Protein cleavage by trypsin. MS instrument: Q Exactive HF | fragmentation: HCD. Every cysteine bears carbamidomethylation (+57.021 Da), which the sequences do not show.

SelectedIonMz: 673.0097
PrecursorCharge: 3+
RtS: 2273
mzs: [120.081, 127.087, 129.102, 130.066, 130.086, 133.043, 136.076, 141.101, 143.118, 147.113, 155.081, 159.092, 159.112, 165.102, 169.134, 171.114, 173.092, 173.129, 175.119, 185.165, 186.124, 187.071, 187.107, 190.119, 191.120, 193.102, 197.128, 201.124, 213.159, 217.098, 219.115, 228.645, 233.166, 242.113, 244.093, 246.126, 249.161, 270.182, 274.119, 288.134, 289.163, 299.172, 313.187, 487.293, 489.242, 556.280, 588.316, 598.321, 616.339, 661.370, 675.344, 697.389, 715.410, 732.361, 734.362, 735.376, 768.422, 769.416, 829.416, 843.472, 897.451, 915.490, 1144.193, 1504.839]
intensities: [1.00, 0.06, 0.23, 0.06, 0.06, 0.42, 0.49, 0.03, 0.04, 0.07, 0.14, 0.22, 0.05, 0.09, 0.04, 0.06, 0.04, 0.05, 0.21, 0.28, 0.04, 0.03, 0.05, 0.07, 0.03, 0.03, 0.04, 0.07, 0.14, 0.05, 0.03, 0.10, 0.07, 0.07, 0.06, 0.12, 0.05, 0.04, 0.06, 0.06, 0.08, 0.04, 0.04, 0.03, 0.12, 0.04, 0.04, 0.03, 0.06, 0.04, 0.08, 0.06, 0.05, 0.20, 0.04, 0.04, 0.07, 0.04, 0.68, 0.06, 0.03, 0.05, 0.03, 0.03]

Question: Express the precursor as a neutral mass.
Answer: Result 2016.007 Da; calc: (m/z − 1.00728) × 3.

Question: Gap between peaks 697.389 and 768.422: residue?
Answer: The residue matching the gap of 71.033 is alanine (A), residue mass 71.037.

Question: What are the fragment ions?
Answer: 120.081 [imm. F]; 829.416 [y8]; 133.043 [imm. C(cam)]; 185.165 [a2]; 175.119 [y1]; 732.361 [y7]; 213.159 [b2]; 155.081 [PG internal]; 489.242 [y4]; 675.344 [y6]; 289.163 [y2]; 242.113 [PGS internal]; 768.422 [b8]; 244.093 [EN internal]; 697.389 [b7]; 127.087 [PG-CO internal]; 171.114 [IG internal]; 915.490 [b9]; 159.112 [SV-CO internal]; 187.107 [SV internal]; 299.172 [GLQ internal]; 143.118 [IG-CO internal]; 270.182 [b3]; 313.187 [LQA internal]; 588.316 [y5]; 219.115 [AF internal]; 191.120 [AF-CO internal]; 187.071 [GE internal]

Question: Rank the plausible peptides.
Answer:
1. VIGEGLQAFCIPGSVAENR	99%

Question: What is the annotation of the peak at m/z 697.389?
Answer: m/z: 697.389 | Ion: b7 | Description: the first 7 residues (VIGEGLQ), charge 1+

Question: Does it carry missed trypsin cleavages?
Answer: None present.